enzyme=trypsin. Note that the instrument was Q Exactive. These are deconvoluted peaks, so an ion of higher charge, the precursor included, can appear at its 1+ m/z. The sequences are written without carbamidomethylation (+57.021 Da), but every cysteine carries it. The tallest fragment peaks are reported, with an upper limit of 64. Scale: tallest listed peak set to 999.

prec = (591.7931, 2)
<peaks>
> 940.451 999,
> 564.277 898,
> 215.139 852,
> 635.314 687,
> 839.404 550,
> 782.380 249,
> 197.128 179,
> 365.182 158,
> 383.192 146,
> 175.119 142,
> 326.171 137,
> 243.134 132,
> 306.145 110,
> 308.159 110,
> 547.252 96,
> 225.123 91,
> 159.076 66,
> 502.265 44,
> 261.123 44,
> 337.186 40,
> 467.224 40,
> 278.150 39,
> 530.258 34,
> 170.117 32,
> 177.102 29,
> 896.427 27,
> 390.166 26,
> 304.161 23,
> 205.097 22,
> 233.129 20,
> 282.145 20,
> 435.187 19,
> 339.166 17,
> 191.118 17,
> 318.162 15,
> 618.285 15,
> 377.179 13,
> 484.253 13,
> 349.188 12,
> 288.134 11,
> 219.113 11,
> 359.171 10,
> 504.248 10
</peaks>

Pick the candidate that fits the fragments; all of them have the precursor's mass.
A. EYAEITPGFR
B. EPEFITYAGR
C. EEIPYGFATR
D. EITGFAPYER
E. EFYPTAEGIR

It is D, EITGFAPYER. Match counts for b and y ions: 1 for A, 1 for B, 1 for C, 10 for D and 1 for E.

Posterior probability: 99%
Fragment annotation: 159.076 TG internal | 175.119 y1 | 177.102 GF-CO internal | 191.118 FA-CO internal | 205.097 GF internal | 215.139 a2 | 219.113 FA internal | 225.123 b2-H2O | 233.129 PY-CO internal | 243.134 b2 | 261.123 PY internal | 288.134 TGF-H2O internal | 304.161 y2 | 306.145 TGF internal | 318.162 y5 2+ | 326.171 b3-H2O | 377.179 TGFA internal | 383.192 b4-H2O | 390.166 PYE internal | 467.224 y3 | 530.258 b5-H2O | 547.252 y4-NH3 | 564.277 y4 | 618.285 y5-NH3 | 635.314 y5 | 782.380 y6 | 839.404 y7 | 940.451 y8